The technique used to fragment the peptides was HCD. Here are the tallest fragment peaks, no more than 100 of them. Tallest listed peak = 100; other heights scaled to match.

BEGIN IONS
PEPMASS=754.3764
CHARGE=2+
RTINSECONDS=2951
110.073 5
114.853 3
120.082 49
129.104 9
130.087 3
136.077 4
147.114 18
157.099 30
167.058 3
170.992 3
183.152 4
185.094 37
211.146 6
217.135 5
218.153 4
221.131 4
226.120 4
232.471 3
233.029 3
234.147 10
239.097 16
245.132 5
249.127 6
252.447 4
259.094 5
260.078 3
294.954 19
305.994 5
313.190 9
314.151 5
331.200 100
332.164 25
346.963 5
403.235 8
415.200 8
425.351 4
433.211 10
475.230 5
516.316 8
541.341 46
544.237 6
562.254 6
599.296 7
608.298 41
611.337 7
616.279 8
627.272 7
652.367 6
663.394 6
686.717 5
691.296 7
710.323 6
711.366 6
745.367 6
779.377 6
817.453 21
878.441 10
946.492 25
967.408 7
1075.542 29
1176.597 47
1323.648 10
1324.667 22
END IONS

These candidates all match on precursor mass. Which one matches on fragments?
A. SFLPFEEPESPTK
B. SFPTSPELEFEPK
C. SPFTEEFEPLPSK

Final answer: C, SPFTEEFEPLPSK. Ion types: b and y; matched: 1 for A, 5 for B and 15 for C.

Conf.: 99%
Ion assignments:
120.082,immonium F
129.104,y1-H2O
130.087,y1-NH3
147.114,y1
157.099,a2
183.152,int PL-CO
185.094,b2
211.146,int PL
217.135,int PF-CO
221.131,int FT-CO
234.147,y2
245.132,int PF
249.127,int FT
259.094,int EE
313.190,y3-H2O
314.151,b3-H2O
331.200,y3
332.164,b3
415.200,b4-H2O
433.211,b4
541.341,y5
544.237,b5-H2O
562.254,b5
652.367,y6-H2O
691.296,b6
745.367,p-H2O++
817.453,y7
946.492,y8
967.408,b8
1075.542,y9
1176.597,y10
1323.648,y11